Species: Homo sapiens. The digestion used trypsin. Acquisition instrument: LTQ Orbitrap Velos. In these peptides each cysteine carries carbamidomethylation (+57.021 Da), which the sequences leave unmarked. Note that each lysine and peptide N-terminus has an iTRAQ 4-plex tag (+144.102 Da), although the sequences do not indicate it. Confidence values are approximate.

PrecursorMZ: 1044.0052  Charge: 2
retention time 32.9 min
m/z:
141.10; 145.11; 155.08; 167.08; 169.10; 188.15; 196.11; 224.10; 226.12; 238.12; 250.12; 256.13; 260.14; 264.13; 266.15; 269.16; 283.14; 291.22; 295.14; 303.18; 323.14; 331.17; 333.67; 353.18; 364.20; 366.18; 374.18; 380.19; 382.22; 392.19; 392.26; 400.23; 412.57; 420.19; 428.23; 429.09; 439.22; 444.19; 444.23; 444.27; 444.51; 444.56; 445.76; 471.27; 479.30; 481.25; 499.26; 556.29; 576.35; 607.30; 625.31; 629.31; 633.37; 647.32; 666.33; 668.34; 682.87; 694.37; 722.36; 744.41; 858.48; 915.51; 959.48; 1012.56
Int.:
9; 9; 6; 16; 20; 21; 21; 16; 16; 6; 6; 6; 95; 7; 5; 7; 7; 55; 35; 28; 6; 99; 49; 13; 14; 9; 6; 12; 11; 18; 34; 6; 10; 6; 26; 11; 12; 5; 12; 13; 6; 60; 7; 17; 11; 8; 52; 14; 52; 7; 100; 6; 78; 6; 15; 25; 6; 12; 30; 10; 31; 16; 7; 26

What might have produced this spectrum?
1) DAPAGS[Phospho]PPASPGPQGPSTK (probable, 95%)

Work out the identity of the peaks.
291.22 y1
392.26 y2
479.30 y3
576.35 y4
633.37 y5
858.48 y7
915.51 y8
1012.56 y9
682.87 y13²⁺
260.14 b1
331.17 b2
428.23 b3
499.26 b4
556.29 b5
744.41 y6-NH3
481.25 b4-H2O
625.31 b6-H3PO4
722.36 b7-H3PO4
303.18 a2
400.23 a3
471.27 a4
141.10 internal AP-CO
155.08 internal PG
169.10 internal AP
226.12 internal PQ
238.12 internal PAS-H2O
256.13 internal PAS
266.15 internal PPA
283.14 internal GPQ
353.18 internal PPAS
380.19 internal PGPQ